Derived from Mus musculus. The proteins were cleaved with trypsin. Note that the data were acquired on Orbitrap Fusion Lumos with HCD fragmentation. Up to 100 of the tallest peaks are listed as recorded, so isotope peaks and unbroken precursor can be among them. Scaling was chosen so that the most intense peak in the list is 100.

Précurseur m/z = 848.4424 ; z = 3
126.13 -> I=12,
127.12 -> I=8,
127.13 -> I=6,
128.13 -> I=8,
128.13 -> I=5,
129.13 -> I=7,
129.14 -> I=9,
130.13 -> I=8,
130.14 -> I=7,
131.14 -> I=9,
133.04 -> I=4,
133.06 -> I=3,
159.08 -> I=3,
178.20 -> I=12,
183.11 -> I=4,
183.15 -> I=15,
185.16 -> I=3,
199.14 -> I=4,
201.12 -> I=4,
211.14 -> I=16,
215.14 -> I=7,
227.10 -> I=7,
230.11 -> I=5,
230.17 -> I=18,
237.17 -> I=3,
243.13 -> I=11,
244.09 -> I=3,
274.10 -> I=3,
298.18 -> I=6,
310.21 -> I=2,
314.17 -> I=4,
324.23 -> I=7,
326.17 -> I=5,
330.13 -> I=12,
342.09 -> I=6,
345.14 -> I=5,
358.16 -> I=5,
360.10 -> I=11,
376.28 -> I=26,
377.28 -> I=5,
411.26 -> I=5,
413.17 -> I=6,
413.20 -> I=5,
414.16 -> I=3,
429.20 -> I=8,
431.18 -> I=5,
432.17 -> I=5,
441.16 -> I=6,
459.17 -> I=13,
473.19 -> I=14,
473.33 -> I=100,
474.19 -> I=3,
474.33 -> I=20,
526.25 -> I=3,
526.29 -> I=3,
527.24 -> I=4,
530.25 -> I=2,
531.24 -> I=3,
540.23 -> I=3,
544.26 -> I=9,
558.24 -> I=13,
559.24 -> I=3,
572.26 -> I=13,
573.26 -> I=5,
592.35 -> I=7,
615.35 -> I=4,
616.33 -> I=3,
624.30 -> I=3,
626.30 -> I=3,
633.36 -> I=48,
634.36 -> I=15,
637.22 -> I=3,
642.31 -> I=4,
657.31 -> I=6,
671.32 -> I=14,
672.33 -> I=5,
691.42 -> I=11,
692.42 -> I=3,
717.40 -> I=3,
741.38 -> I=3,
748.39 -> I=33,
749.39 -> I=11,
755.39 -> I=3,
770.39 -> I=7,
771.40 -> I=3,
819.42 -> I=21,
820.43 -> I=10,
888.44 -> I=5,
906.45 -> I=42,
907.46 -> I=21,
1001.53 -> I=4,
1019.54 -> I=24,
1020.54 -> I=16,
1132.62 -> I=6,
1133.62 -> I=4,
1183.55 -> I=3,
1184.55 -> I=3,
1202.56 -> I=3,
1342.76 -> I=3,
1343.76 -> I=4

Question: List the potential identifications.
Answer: IEDDVVVTQDSPLILSADC[Carbamidomethyl]PK[TMT6plex] 99%

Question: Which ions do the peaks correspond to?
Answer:
- reporter, 126.13
- reporter, 127.12
- reporter, 127.13
- reporter, 128.13
- reporter, 128.13
- reporter, 129.13
- reporter, 129.14
- reporter, 130.13
- reporter, 130.14
- reporter, 131.14
- imm(C(cam)), 133.04
- internal SA, 159.08
- internal VT-H2O, 183.11
- internal PL-CO, 183.15
- internal VV, 199.14
- internal VT, 201.12
- internal PL, 211.14
- a(2)+, 215.14
- internal TQ, 230.11
- tag ion, 230.17
- y(2)++, 237.17
- b(2)+, 243.13
- internal QD, 244.09
- internal SAD, 274.10
- internal SPL, 298.18
- internal DVV, 314.17
- internal PLI, 324.23
- internal DDV, 330.13
- internal EDD-H2O, 342.09
- internal TQD, 345.14
- b(3)+, 358.16
- internal EDD, 360.10
- y(1)+, 376.28
- y(1)+ isotope, 377.28
- internal SPLI, 411.26
- internal DSPL, 413.20
- internal DDVV, 429.20
- internal TQDS, 432.17
- internal EDDV, 459.17
- b(4)+, 473.19
- y(2)+, 473.33
- b(4)+ isotope, 474.19
- y(2)+ isotope, 474.33
- a(5)+, 544.26
- b(5)+, 572.26
- b(5)+ isotope, 573.26
- y(3)-H2O+, 615.35
- y(3)-NH3+, 616.33
- y(3)+, 633.36
- y(3)+ isotope, 634.36
- b(6)+, 671.32
- b(6)+ isotope, 672.33
- y(4)+, 748.39
- y(4)+ isotope, 749.39
- b(7)+, 770.39
- b(7)+ isotope, 771.40
- y(5)+, 819.42
- y(5)+ isotope, 820.43
- y(6)-H2O+, 888.44
- y(6)+, 906.45
- y(6)+ isotope, 907.46
- y(7)-H2O+, 1001.53
- y(7)+, 1019.54
- y(7)+ isotope, 1020.54
- y(8)+, 1132.62
- y(8)+ isotope, 1133.62
- b(11)-H2O+, 1183.55
- b(11)-H2O+ isotope, 1184.55
- y(10)+, 1342.76
- y(10)+ isotope, 1343.76

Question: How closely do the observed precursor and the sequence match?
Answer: The calculated m/z is 848.4419, so the error is +0.6 ppm.

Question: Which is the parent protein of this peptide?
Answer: Xaa-Pro aminopeptidase 3 (Xpnpep3, B7ZMP1), residues 473 to 493.

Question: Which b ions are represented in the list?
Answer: b2, b3, b4, b5, b6 and b7.

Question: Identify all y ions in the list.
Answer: y1, y2, y3, y4, y5, y6, y7, y8 and y10.